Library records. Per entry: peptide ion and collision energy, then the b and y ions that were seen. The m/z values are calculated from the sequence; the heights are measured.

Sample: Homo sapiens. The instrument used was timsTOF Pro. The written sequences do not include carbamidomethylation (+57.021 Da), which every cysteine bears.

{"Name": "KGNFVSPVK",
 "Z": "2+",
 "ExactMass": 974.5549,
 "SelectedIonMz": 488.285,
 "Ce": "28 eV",
 "x": [343.234, 430.266, 447.235, 529.334, 546.303, 633.336, 676.403, 790.446, 829.457, 847.467],
 "intensity": [83, 50, 59, 72, 73, 68, 32, 36, 98, 100],
 "annotation": ["y3", "y4", "b4", "y5", "b5", "b6", "y6", "y7", "b8", "y8"]}

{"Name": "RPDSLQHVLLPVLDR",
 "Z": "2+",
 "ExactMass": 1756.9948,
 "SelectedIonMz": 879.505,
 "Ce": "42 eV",
 "x": [369.188, 456.220, 599.351, 697.363, 825.519, 1389.821],
 "intensity": [95, 100, 97, 70, 75, 81],
 "annotation": ["b3", "b4", "y5", "b6", "y7", "y12"]}

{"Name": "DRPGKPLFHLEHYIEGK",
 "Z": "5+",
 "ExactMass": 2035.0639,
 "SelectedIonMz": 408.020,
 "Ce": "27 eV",
 "x": [272.135, 426.210, 446.261, 524.788, 554.305, 609.324, 645.851, 875.426, 988.510, 1125.569, 1290.695],
 "intensity": [71, 42, 66, 55, 50, 48, 100, 21, 36, 38, 51],
 "annotation": ["b2", "b4", "y4", "b9++", "b5", "y5", "b11++", "y7", "y8", "y9", "b11"]}

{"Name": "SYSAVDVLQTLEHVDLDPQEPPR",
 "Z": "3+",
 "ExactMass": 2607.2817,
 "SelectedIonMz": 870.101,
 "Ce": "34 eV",
 "x": [338.135, 409.172, 508.240, 623.267, 626.326, 716.347, 722.336, 722.359, 723.378, 772.889, 823.413, 838.405, 887.442, 943.984, 993.518, 1051.032, 1066.516, 1100.566, 1136.084, 1165.585, 1179.600],
 "intensity": [65, 99, 64, 17, 45, 93, 54, 57, 65, 65, 78, 58, 45, 100, 65, 65, 30, 60, 92, 63, 22],
 "annotation": ["b3", "b4", "b5", "b6", "y5", "y12++", "b7", "b13++", "y6", "y13++", "y14++", "y7", "y15++", "y16++", "y17++", "y18++", "y9", "y19++", "y20++", "y10", "y21++"]}

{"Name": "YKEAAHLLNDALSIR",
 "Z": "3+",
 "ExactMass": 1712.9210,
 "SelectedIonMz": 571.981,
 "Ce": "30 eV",
 "x": [288.203, 292.166, 350.674, 375.235, 451.259, 463.758, 488.319, 559.356, 576.330, 578.293, 611.849, 613.812, 647.367, 674.383, 700.341, 711.889, 770.412, 775.936, 788.426, 901.510, 1014.594, 1151.653, 1226.616],
 "intensity": [58, 37, 93, 43, 28, 62, 100, 58, 55, 58, 55, 72, 53, 22, 43, 45, 40, 94, 39, 43, 44, 22, 28],
 "annotation": ["y2", "b2", "b6++", "y3", "y8++", "b8++", "y4", "y5", "y10++", "b10++", "y11++", "b11++", "y12++", "y6", "b6", "y13++", "b14++", "y14++", "y7", "y8", "y9", "y10", "b11"]}

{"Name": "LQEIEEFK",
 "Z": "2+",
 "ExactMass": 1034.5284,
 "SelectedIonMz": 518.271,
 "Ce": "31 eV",
 "x": [242.150, 423.224, 552.266, 613.319, 665.350, 794.393, 922.452],
 "intensity": [58, 43, 31, 32, 53, 100, 32],
 "annotation": ["b2", "y3", "y4", "b5", "y5", "y6", "y7"]}

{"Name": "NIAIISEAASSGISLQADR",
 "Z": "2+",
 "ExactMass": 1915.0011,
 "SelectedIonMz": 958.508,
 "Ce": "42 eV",
 "x": [228.134, 299.171, 361.183, 412.255, 525.340, 612.372, 689.358, 741.414, 802.442, 812.451, 883.488, 946.495, 1033.527, 1104.564, 1114.574, 1175.601, 1391.676, 1504.760],
 "intensity": [95, 75, 100, 8, 52, 53, 24, 8, 55, 57, 34, 45, 81, 58, 72, 62, 50, 36],
 "annotation": ["b2", "b3", "y3", "b4", "b5", "b6", "y6", "b7", "y7", "b8", "b9", "y9", "y10", "y11", "b12", "y12", "y14", "y15"]}

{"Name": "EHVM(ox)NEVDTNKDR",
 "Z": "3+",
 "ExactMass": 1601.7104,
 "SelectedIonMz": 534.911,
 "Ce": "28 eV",
 "x": [267.109, 366.177, 374.683, 418.241, 424.217, 513.213, 532.284, 545.760, 619.278, 627.255, 633.331, 668.812, 748.358, 756.298, 847.427, 976.469, 1090.512],
 "intensity": [44, 49, 52, 38, 62, 19, 72, 39, 47, 74, 100, 64, 55, 12, 13, 49, 13],
 "annotation": ["b2", "b3", "y6++", "y3", "y7++", "b4", "y4", "y9++", "y10++", "b5", "y5", "y11++", "y6", "b6", "y7", "y8", "y9"]}

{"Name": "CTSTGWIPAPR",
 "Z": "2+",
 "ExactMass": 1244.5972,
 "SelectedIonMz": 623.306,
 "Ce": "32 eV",
 "x": [262.086, 440.262, 553.346, 739.425, 796.446, 897.494, 984.526, 1085.574],
 "intensity": [59, 61, 67, 71, 100, 78, 21, 38],
 "annotation": ["b2", "y4", "y5", "y6", "y7", "y8", "y9", "y10"]}

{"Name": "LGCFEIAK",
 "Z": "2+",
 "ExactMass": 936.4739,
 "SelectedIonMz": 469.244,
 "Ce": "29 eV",
 "x": [331.234, 460.277, 607.254, 607.345, 767.376, 824.397],
 "intensity": [89, 100, 53, 65, 48, 88],
 "annotation": ["y3", "y4", "b5", "y5", "y6", "y7"]}

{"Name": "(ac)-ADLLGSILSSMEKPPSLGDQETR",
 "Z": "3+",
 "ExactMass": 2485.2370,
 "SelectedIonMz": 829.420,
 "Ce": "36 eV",
 "x": [229.082, 342.166, 455.250, 512.271, 550.273, 599.304, 678.841, 694.361, 705.316, 712.388, 787.878, 825.472, 831.394, 887.936, 912.504, 987.994, 1002.485, 1016.504, 1073.046, 1099.538],
 "intensity": [69, 43, 58, 64, 70, 32, 86, 90, 47, 60, 77, 81, 46, 100, 57, 67, 39, 69, 39, 46],
 "annotation": ["b2", "b3", "b4", "b5", "y10++", "b6", "y12++", "b13++", "y6", "b7", "y14++", "b8", "y15++", "y16++", "b9", "y18++", "y9", "y19++", "y20++", "y10"]}

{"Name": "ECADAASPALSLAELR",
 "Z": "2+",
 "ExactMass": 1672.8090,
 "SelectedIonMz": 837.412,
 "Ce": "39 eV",
 "x": [601.367, 618.219, 705.251, 969.573, 1056.605, 1127.642, 1198.679, 1384.743],
 "intensity": [44, 77, 70, 94, 50, 100, 32, 90],
 "annotation": ["y5", "b6", "b7", "y9", "y10", "y11", "y12", "y14"]}

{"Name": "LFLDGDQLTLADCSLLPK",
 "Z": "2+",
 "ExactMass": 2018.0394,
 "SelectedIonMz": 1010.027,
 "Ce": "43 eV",
 "x": [357.250, 661.319, 717.396, 789.378, 832.423, 902.462, 903.460, 1003.509],
 "intensity": [100, 57, 73, 33, 35, 26, 75, 70],
 "annotation": ["y3", "b6", "y6", "b7", "y7", "b8", "y8", "b9"]}

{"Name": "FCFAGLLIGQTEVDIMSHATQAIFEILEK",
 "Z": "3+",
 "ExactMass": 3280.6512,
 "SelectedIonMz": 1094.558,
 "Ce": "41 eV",
 "x": [308.106, 502.324, 696.317, 809.401, 865.961, 922.486, 923.474, 1180.594, 1293.678],
 "intensity": [38, 53, 58, 28, 100, 43, 63, 49, 73],
 "annotation": ["b2", "y4", "b6", "b7", "y15++", "b8", "y16++", "y21++", "y23++"]}